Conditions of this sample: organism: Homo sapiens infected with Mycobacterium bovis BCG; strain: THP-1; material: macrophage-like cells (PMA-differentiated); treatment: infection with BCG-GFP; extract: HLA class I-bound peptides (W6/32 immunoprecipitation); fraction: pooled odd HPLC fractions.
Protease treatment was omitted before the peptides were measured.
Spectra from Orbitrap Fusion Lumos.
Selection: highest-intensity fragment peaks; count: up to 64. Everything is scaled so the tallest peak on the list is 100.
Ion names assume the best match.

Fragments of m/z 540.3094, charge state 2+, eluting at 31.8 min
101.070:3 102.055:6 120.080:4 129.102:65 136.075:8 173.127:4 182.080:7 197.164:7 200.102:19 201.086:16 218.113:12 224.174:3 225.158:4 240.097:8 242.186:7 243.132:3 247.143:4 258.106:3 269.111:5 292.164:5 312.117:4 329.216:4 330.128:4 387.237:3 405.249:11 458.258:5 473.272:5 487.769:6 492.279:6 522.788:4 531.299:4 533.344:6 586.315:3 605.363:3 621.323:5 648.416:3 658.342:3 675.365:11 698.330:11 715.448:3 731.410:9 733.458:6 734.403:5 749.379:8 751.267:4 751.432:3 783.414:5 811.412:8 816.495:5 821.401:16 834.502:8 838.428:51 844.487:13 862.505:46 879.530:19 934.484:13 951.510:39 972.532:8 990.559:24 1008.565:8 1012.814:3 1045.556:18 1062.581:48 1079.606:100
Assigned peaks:
1079.606,p
838.428,y_7
862.505,b_7
951.510,y_8
990.559,b_8
200.102,y_2-H2O
201.086,y_2-NH3
821.401,y_7-NH3
844.487,b_7-H2O
934.484,y_8-NH3
218.113,y_2
675.365,y_6
405.249,b_3
240.097,EQ-H2O internal
136.075,Y immonium
834.502,a_7
242.186,b_2
102.055,E immonium
533.344,b_4
733.458,b_6
492.279,LYKS internal
458.258,KSLE internal
292.164,YK internal
329.216,KSL internal
225.158,b_2-NH3
330.128,y_3-NH3
531.299,p-H2O^2
101.070,Q immonium
243.132,LE internal
658.342,y_6-NH3
224.174,b_2-H2O
258.106,EQ internal
387.237,b_3-H2O
715.448,b_6-H2O
What it could be: {"KLYKSLEQA": "99%"}
Chemical formula: C49H82N12O15
Monoisotopic mass: 1078.6023 Da
Explained intensity: 62%
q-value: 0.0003
Observed mass: 1078.604 Da